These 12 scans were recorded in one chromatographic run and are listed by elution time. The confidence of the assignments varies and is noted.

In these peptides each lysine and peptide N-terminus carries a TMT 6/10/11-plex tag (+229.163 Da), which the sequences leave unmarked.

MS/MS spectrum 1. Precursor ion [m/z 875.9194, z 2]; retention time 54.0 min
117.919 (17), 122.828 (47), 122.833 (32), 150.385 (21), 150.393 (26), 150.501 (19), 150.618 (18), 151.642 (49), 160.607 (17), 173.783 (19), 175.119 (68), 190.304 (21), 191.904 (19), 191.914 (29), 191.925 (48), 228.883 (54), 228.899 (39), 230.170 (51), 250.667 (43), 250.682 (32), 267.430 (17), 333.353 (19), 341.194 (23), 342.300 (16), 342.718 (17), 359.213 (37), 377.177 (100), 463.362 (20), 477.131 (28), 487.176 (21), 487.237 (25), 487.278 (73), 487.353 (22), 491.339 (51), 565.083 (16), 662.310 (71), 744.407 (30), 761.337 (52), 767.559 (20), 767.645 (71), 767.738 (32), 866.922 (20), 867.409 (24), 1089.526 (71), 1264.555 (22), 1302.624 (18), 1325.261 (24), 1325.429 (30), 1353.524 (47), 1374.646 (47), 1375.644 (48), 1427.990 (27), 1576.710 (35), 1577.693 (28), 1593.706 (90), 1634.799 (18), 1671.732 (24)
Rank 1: EQSGLTEDAVDSDR 75%
Neutral mass: 1749.824 Da
Fragment assignments: y1 at 175.119, y3 at 377.177, y6 at 662.310, y12 at 1264.555, b1 at 359.213, b5 at 744.407, b8 at 1089.526, b11 at 1374.646, b13 at 1576.710, precursor-NH3^2 at 867.409, intact tag at 230.170, b11 M+1 at 1375.644

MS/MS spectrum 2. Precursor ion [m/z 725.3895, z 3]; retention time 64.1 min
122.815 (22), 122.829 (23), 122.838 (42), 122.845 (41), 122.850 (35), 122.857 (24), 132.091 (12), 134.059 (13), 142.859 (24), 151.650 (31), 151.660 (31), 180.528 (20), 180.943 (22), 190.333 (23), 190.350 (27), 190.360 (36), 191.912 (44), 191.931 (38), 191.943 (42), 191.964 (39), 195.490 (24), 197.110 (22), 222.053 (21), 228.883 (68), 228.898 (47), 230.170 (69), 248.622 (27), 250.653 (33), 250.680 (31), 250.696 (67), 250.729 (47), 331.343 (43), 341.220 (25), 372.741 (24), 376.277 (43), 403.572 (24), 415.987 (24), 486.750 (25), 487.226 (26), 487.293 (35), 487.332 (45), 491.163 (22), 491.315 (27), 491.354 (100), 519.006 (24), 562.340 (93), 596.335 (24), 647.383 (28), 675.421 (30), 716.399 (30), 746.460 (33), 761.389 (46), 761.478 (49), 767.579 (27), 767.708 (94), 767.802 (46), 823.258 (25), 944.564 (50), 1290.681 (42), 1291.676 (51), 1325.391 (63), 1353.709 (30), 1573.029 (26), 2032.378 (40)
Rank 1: HGTAIM(ox)TN(deam)GTPTAIGEK 70%
Neutral mass: 2173.147 Da
Fragment assignments: y1 at 376.277, y3 at 562.340, y4 at 675.421, y5 at 746.460, y7 at 944.564, b4 at 596.335, intact tag at 230.170

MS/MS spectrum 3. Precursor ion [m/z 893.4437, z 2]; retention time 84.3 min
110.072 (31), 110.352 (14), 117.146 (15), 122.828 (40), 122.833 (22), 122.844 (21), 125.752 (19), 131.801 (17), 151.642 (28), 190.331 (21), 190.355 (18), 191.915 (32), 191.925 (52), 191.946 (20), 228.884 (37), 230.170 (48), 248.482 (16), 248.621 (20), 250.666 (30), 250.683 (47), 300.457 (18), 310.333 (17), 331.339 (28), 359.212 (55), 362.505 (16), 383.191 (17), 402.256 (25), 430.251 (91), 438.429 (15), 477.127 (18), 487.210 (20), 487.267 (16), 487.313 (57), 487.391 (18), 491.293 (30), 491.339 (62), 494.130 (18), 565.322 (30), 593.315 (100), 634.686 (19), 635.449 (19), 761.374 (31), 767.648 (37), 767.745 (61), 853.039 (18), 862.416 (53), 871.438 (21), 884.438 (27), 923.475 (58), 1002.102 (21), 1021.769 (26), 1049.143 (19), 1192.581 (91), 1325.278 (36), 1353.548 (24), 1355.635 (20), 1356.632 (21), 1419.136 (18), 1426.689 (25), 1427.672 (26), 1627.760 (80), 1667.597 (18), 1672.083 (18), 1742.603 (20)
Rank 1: EAYPGDIFYTHSR with an M+1 precursor 50%
Neutral mass: 1784.873 Da (M+1 peak)
Fragment assignments: y7 at 923.475, y10 at 1192.581, y11 at 1355.635, y12 at 1426.689, b1 at 359.212, b2 at 430.251, b3 at 593.315, b6 at 862.416, a2 at 402.256, a3 at 565.322, precursor-NH3^2 at 884.438, int. PGDI at 383.191, immonium H at 110.072, intact tag at 230.170, y11 M+1 at 1356.632

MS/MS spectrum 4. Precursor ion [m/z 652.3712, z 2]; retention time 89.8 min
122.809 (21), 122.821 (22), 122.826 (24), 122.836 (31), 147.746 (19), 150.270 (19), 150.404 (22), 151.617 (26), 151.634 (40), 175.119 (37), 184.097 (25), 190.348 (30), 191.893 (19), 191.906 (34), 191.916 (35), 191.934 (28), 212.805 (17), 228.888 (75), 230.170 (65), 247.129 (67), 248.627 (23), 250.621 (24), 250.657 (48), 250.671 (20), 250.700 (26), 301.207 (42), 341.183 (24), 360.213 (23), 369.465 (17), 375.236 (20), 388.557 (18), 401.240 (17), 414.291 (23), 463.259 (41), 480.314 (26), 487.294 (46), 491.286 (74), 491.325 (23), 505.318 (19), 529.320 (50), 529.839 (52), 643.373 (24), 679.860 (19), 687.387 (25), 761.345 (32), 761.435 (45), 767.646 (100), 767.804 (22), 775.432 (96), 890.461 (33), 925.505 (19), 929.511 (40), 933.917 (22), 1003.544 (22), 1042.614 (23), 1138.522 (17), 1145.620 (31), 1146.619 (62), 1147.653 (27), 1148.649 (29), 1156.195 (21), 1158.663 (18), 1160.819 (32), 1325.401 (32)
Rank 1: AIN(deam)SALELSR 90%
Matched intensity: 23% | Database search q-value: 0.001 | Neutral mass: 1302.728 Da
Fragment assignments: y1 at 175.119, y3 at 375.236, y7 at 775.432, y8 at 890.461, y9 at 1003.544, b1 at 301.207, b2 at 414.291, b3 at 529.320, b5 at 687.387, b7 at 929.511, precursor-H2O^2 at 643.373, intact tag at 230.170

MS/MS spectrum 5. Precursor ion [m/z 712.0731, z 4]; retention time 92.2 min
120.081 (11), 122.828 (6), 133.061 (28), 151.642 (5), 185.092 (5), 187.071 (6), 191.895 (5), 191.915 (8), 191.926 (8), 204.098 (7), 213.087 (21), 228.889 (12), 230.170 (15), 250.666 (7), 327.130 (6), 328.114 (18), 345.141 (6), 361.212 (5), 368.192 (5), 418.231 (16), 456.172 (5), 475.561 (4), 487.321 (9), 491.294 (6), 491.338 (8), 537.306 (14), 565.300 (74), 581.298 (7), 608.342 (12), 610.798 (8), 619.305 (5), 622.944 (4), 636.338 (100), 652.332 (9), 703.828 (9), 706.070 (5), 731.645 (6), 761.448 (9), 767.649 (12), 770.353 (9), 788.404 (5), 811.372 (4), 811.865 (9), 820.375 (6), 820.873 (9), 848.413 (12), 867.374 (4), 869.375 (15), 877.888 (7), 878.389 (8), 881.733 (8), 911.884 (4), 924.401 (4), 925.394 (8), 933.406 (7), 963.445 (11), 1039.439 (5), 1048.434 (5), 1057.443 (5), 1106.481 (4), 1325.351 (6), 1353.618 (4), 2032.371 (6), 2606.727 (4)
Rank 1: MGFAPDDQDTDADEKPAAQAAAN and a calcium ion in place of two protons (+37.947 Da), position not fixed by the fragments 90%
Organism: Lacticaseibacillus rhamnosus | Neutral mass: 2844.263 Da
Fragment assignments: y1 at 133.061, y2 at 204.098, y10^2 at 619.305, y14^2 at 820.375, y15^2 at 877.888, b1 at 361.212, b2 at 418.231, b3 at 565.300, b4 at 636.338, b6 at 848.413, b7 at 963.445, y2-NH3 at 187.071, y10-NH3^2 at 610.798, y12-NH3^2 at 703.828, y14-H2O^2 at 811.372, y14-NH3^2 at 811.865, y15-NH3^2 at 869.375, y16-NH3^2 at 933.406, y18-NH3^2 at 1048.434, b16-H2O^2 at 1106.481, a3 at 537.306, a4 at 608.342, int. PD-CO at 185.092, int. PD at 213.087, int. QDT-H2O at 327.130, int. PDD at 328.114, int. QDT at 345.141, int. PAAQ at 368.192, int. PDDQ at 456.172, immonium F at 120.081, intact tag at 230.170, y14^2 M+1 at 820.873, y15^2 M+1 at 878.389

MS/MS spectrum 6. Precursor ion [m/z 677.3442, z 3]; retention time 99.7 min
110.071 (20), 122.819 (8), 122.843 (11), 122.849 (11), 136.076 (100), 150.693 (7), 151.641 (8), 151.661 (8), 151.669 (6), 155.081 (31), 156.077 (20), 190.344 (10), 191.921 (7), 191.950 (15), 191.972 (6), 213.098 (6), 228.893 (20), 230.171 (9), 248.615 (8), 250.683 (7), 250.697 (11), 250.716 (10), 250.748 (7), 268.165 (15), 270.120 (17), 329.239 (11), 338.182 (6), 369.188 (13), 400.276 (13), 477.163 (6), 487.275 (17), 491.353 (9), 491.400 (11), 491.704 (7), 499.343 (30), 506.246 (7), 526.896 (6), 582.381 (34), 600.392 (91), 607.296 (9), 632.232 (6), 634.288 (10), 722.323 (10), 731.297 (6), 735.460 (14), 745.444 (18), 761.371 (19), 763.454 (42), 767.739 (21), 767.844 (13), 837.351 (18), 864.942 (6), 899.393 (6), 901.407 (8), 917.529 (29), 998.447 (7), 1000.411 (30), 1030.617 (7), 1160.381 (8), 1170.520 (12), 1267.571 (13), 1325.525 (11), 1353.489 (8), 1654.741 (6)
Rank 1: VAVTYPGLYDDTHVGGH 99%
Matched intensity: 66% | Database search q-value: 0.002 | Organism: Lacticaseibacillus rhamnosus | Neutral mass: 2029.011 Da
Fragment assignments: y1 at 156.077, y2 at 213.098, y3 at 270.120, y4 at 369.188, y5 at 506.246, y6 at 607.296, y7 at 722.323, y8 at 837.351, y9 at 1000.411, y11 at 1170.520, y12 at 1267.571, y12^2 at 634.288, b1 at 329.239, b2 at 400.276, b3 at 499.343, b4 at 600.392, b5 at 763.454, b7 at 917.529, b8 at 1030.617, y9-H2O^2 at 491.704, b4-H2O at 582.381, b5-H2O at 745.444, a5 at 735.460, int. PG at 155.081, int. PGL at 268.165, int. THV at 338.182, immonium H at 110.071, immonium Y at 136.076, intact tag at 230.171

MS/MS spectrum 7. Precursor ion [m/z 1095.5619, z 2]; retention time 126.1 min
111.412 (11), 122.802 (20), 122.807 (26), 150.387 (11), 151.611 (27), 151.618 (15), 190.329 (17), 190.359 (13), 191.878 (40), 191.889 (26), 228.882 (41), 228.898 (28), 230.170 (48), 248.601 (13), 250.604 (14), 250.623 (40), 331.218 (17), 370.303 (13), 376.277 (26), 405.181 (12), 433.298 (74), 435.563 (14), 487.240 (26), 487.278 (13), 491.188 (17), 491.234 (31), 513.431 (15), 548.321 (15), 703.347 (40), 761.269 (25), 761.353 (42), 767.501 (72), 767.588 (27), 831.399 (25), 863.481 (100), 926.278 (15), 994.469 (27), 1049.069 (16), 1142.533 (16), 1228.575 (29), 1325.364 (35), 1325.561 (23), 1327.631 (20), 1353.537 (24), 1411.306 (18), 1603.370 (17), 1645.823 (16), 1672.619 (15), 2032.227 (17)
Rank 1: TAGEDQYFSVPFAN(deam)GK 90%
Matched intensity: 33% | Neutral mass: 2189.109 Da
Fragment assignments: y1 at 376.277, y2 at 433.298, y3 at 548.321, y6 at 863.481, b1 at 331.218, b5 at 703.347, b6 at 831.399, b7 at 994.469, b9 at 1228.575, b10 at 1327.631, intact tag at 230.170

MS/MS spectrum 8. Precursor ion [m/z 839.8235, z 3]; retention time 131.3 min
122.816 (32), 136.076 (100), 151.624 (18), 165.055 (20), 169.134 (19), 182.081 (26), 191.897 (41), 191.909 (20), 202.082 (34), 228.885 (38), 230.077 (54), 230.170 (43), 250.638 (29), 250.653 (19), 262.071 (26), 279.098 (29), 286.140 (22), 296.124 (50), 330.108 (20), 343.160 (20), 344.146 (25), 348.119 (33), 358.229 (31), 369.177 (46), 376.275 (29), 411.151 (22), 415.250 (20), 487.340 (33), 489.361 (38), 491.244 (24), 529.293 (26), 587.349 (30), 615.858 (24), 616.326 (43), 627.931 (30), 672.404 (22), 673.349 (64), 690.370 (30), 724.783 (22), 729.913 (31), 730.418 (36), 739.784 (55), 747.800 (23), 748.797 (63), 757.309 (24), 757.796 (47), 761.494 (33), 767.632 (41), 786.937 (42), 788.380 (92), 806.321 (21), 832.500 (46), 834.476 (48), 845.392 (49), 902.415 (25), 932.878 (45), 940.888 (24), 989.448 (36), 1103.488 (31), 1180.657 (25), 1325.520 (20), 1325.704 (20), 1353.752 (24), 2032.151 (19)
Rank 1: KIESQEGIDNIDDILK 85%
Matched intensity: 18% | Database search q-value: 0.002 | Organism: Lacticaseibacillus rhamnosus | Neutral mass: 2516.449 Da
Fragment assignments: y1 at 376.275, y2 at 489.361, y5 at 832.500, b6^2 at 587.349, b7^2 at 615.858, b8^2 at 672.404, b9^2 at 729.913, b10^2 at 786.937, b11-H2O^2 at 834.476, intact tag at 230.170, b9^2 M+1 at 730.418

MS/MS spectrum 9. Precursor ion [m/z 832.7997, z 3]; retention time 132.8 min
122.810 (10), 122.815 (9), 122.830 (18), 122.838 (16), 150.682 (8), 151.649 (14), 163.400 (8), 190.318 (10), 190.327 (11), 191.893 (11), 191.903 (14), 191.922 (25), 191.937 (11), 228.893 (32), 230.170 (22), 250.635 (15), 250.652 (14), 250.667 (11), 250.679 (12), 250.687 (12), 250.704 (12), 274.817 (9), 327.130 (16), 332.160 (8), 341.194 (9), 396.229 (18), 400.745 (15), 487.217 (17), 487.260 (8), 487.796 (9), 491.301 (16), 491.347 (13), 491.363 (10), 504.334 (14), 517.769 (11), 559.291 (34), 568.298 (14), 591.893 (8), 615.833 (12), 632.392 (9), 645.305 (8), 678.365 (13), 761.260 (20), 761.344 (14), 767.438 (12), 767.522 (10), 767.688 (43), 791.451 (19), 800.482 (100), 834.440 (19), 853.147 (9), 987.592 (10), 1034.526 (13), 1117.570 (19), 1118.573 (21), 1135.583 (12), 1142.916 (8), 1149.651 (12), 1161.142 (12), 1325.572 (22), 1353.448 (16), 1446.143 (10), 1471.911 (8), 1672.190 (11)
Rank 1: DVYAIGDATLVYSVPAQQK 99%
Matched intensity: 29% | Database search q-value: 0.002 | Neutral mass: 2495.377 Da
Fragment assignments: y2 at 504.334, y3 at 632.392, y5 at 800.482, y5^2 at 400.745, y8 at 1149.651, y12^2 at 767.438, b4 at 678.365, b5 at 791.451, b8 at 1034.526, b9 at 1135.583, b9-H2O at 1117.570, intact tag at 230.170, b9-H2O M+1 at 1118.573

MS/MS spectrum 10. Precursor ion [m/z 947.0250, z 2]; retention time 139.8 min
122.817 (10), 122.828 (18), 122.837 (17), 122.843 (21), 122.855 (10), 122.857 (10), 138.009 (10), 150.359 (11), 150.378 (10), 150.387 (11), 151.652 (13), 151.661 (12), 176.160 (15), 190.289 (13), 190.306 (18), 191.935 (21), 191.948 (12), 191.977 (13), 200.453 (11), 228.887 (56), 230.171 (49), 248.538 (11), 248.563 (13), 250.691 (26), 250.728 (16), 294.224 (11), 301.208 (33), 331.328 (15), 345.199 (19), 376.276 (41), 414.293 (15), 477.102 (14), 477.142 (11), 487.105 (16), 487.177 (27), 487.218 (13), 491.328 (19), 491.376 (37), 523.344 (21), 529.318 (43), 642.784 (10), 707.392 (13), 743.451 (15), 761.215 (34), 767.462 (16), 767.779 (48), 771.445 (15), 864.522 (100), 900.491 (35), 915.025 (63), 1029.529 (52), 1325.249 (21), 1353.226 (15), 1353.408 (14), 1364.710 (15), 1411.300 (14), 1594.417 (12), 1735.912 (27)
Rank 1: AIDLEEEPPFFK 99%
Matched intensity: 34% | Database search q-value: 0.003 | Neutral mass: 1892.035 Da
Fragment assignments: y1 at 376.276, y2 at 523.344, y4 at 767.462, y5 at 864.522, b1 at 301.208, b2 at 414.293, b3 at 529.318, b5 at 771.445, b6 at 900.491, b7 at 1029.529, a5 at 743.451, intact tag at 230.171

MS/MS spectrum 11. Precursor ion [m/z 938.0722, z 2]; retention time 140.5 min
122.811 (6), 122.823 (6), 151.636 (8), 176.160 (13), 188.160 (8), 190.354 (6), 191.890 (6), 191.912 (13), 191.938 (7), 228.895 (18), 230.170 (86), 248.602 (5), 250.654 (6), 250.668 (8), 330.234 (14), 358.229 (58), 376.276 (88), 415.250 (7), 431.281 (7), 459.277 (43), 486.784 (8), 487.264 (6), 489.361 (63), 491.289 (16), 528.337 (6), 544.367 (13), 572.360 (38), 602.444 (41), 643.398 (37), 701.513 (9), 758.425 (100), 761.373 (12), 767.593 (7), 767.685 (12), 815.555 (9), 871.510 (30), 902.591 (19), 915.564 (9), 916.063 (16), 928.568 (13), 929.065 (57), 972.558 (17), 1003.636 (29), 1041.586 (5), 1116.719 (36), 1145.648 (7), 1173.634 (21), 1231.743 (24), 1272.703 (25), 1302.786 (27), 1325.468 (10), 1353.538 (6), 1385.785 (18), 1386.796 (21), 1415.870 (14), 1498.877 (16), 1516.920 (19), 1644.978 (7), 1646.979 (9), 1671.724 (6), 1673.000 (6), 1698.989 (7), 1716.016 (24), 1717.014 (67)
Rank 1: QTLADITSNVLLK with an M+1 precursor 99%
Matched intensity: 74% | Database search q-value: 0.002 | Organism: Lacticaseibacillus rhamnosus | Neutral mass: 1874.130 Da (M+1 peak)
Fragment assignments: y1 at 376.276, y2 at 489.361, y3 at 602.444, y4 at 701.513, y5 at 815.555, y6 at 902.591, y7 at 1003.636, y8 at 1116.719, y9 at 1231.743, y10 at 1302.786, y11 at 1415.870, y12 at 1516.920, b1 at 358.229, b2 at 459.277, b3 at 572.360, b4 at 643.398, b5 at 758.425, b6 at 871.510, b7 at 972.558, b9 at 1173.634, b10 at 1272.703, b11 at 1385.785, b12 at 1498.877, b8-H2O at 1041.586, a1 at 330.234, a2 at 431.281, a3 at 544.367, precursor-H2O^2 at 928.568, precursor-NH3^2 at 929.065, intact tag at 230.170, b11 M+1 at 1386.796

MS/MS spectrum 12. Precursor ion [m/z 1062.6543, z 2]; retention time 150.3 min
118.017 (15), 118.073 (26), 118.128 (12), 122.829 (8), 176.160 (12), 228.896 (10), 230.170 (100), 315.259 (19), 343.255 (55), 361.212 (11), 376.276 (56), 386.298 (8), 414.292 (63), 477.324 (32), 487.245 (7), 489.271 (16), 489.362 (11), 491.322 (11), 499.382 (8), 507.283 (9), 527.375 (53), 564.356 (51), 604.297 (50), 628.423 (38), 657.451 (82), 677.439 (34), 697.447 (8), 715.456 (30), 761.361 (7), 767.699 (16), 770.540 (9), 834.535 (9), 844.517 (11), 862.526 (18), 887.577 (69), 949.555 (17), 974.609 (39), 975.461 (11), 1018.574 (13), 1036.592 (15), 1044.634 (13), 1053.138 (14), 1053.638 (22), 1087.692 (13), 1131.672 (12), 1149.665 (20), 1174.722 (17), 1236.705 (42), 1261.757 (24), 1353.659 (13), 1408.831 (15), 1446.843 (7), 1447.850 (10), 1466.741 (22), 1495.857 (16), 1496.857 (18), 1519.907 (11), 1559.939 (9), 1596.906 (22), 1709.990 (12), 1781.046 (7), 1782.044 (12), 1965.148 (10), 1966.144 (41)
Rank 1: LALTSFSSLSPILSTK with an M+1 precursor 90%
Matched intensity: 68% | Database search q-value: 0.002 | Neutral mass: 2123.294 Da (M+1 peak)
Fragment assignments: y1 at 376.276, y2 at 477.324, y3 at 564.356, y4 at 677.439, y6 at 887.577, y7 at 974.609, y8 at 1087.692, y9 at 1174.722, y10 at 1261.757, y11 at 1408.831, y12 at 1495.857, y13 at 1596.906, y14 at 1709.990, b1 at 343.255, b2 at 414.292, b3 at 527.375, b4 at 628.423, b5 at 715.456, b6 at 862.526, b7 at 949.555, b8 at 1036.592, b9 at 1149.665, b10 at 1236.705, b12 at 1446.843, b13 at 1559.939, b5-H2O at 697.447, b6-H2O at 844.517, b8-H2O at 1018.574, a1 at 315.259, a2 at 386.298, a3 at 499.382, precursor-H2O^2 at 1053.138, intact tag at 230.170, precursor-H2O^2 M+1 at 1053.638, b12 M+1 at 1447.850, y12 M+1 at 1496.857

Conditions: Source species: Lacticaseibacillus rhamnosus. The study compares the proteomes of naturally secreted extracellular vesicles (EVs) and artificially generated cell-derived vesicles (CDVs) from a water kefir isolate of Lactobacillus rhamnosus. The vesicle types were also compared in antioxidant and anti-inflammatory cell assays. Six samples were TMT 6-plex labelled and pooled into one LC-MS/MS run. The sample: strain: BS-Pro-8 (KCTC 15876BP); material: bacterial vesicles (extracellular vesicles and cell-derived vesicles, pooled); method: TMT 6-plex, nano-LC C18, Orbitrap Exploris 480; tmt channels: extracellular vesicles and cell-derived vesicles. The proteins underwent trypsin digestion. The fragments were produced by HCD.